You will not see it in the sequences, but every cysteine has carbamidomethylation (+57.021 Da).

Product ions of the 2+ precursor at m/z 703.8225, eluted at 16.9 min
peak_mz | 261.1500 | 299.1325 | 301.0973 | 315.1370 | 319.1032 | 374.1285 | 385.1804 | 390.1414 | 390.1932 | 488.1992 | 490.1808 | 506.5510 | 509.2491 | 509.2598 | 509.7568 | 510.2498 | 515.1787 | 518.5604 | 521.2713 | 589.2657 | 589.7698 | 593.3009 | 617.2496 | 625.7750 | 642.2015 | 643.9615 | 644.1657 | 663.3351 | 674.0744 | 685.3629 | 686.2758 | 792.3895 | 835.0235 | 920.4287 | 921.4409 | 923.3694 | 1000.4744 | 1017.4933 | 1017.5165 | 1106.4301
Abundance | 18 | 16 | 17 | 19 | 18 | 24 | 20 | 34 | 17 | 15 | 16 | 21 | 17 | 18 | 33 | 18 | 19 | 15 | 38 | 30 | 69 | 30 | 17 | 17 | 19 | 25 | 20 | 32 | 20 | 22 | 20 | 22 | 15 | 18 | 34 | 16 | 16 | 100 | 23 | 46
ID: SAACPQEAASTASR - 90%
Formula: C54H91N19O23S | Calculated mass: 1405.6256 Da | Mass error: +3.4 ppm | Protein: Cullin-associated NEDD8-dissociated protein 2 (CAND2, O75155) | Species: Homo sapiens | Termini: one end was not made by the enzyme
Peak annotations: y5 (521.2713); y7 (663.3351); y8 (792.3895); y9 (920.4287); y10 (1017.4933); y10^2+ (509.2491); y11^2+ (589.2657); b4 (390.1414); y10-NH3 (1000.4744)

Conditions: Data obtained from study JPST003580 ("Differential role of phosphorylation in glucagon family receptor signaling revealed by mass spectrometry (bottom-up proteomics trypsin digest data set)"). The sample was obtained from Homo sapiens. The study asks which C-terminal tail residues of glucagon-family class B1 GPCRs (GCGR, GIPR, GLP-1R) become phosphorylated after agonist stimulation. In this bottom-up dataset, HEK293-derived cells transiently expressing FLAG-tagged GCGR or GIPR were stimulated for 10 min with 1 µM native peptide agonist or DMSO vehicle. In a further GCGR experiment, cells were treated with a biotinylated agonist or antagonist and the receptor was enriched on streptavidin. Receptors were immunoprecipitated or enriched and digested with trypsin for phosphopeptide quantification. Conditions of this sample: strain: FreeStyle 293-F; material: cells; treatment: glucagon (1-29); dose: 1 µM; time: 10 min. Cleaved with trypsin.